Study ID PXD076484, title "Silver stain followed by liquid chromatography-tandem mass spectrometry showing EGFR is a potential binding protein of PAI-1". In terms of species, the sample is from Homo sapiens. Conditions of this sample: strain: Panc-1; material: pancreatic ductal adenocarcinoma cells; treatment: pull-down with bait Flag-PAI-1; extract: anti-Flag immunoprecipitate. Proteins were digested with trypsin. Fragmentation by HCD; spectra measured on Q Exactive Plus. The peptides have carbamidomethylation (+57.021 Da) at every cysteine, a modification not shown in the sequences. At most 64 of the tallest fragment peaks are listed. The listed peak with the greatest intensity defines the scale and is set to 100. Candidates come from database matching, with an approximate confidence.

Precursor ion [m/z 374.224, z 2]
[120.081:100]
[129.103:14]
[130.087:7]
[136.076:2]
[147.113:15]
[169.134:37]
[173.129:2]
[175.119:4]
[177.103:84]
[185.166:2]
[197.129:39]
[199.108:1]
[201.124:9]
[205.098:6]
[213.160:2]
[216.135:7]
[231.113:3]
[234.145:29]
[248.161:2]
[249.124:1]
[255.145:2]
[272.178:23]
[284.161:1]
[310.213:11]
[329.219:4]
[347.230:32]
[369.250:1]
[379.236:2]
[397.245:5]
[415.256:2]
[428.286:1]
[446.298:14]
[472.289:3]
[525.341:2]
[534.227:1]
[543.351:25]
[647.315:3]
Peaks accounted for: 147.11 is y1 +K, 234.15 is y2 +S, 347.23 is y3 +L, 446.30 is y4 +V, 543.35 is y5 +P, 272.18 is y5(2+), 205.10 is b2 +GF, 129.10 is y1-H2O, 130.09 is y1-NH3, 216.14 is y2-H2O, 329.22 is y3-H2O, 428.29 is y4-H2O, 525.34 is y5-H2O, 177.10 is a2, 169.13 is internal-PV-CO, 173.13 is internal-LS-CO, 185.17 is internal-VL-CO, 197.13 is internal-PV, 201.12 is internal-LS, 213.16 is internal-VL, 310.21 is internal-PVL, 397.25 is internal-PVLS, 120.08 is imm F
Putative peptide: GFPVLSK
P(correct): 0.99
Formula: C36H58N8O9 | Monoisotopic mass: 746.4327 Da | Cleavages seen: 5 of 6 | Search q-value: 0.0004 | Protein match: Protein arginine N-methyltransferase 5 (PRMT5, O14744) | Organism: Homo sapiens | Measured neutral mass: 746.433 Da